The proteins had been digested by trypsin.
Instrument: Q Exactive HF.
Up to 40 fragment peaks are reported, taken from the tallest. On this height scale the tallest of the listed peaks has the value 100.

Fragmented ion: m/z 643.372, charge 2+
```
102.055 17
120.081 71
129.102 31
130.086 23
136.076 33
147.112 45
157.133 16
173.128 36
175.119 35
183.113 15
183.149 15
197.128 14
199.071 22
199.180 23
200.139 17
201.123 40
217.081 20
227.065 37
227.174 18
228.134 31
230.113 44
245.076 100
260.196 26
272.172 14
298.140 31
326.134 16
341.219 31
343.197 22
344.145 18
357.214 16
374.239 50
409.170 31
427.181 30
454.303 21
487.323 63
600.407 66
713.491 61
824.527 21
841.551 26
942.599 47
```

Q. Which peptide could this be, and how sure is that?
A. EDVTQIILNIK, 99%

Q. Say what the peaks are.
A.
ion	m/z
y1 +K	147.112
y2 +I	260.196
y3 +N	374.239
y4 +L	487.323
y5 +I	600.407
y6 +I	713.491
y7 +Q	841.551
y8 +T	942.599
b2 +ED	245.076
b3 +V	344.145
y1-18	129.102
y1-17	130.086
y3-17	357.214
y7-17	824.527
b2-18	227.065
b3-18	326.134
b4-18	427.181
a1	102.055
a2	217.081
internal VT-28	173.128
internal VT-18	183.113
internal II-28	199.180
internal LN-28	200.139
internal VT	201.123
internal II	227.174
internal LN	228.134
internal TQ	230.113
internal ILN	341.219
internal TQI	343.197
internal IILN	454.303

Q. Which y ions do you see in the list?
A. y1, y2, y3, y4, y5, y6, y7 and y8.

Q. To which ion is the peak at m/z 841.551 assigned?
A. That's y7 at m/z 841.551, in other words the last 7 residues (QIILNIK), charge 1+.